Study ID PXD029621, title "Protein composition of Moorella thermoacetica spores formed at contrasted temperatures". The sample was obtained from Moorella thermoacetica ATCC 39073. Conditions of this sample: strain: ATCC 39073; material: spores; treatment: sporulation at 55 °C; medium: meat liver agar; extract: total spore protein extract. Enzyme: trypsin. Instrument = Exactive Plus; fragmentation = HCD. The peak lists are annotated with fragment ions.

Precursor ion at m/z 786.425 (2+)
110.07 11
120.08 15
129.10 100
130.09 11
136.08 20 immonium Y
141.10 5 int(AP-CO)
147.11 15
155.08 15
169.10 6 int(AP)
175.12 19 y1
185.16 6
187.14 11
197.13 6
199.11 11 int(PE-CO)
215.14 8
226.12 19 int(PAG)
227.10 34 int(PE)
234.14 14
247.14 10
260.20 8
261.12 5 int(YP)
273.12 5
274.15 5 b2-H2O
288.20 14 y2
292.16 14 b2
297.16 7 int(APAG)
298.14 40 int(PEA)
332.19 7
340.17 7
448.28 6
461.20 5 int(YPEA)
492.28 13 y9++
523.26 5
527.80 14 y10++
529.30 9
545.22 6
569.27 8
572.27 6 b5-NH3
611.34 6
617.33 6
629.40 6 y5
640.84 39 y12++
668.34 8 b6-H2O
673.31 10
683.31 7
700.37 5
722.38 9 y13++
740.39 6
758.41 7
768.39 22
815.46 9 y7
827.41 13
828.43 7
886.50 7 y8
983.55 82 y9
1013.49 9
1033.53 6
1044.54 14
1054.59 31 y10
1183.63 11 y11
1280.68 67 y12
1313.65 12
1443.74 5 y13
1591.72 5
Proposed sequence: KYPEAPAGELVELR
Confidence: near certain
Competing matches: -
Elemental formula: C71H114N18O22
Theoretical neutral mass: 1570.8355 Da
Matched intensity: 55%
Bond coverage: 10 of 13
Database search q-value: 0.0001
Neutral mass: 1570.835 Da
Residues the ladder does not order: G8-E9, L10-E12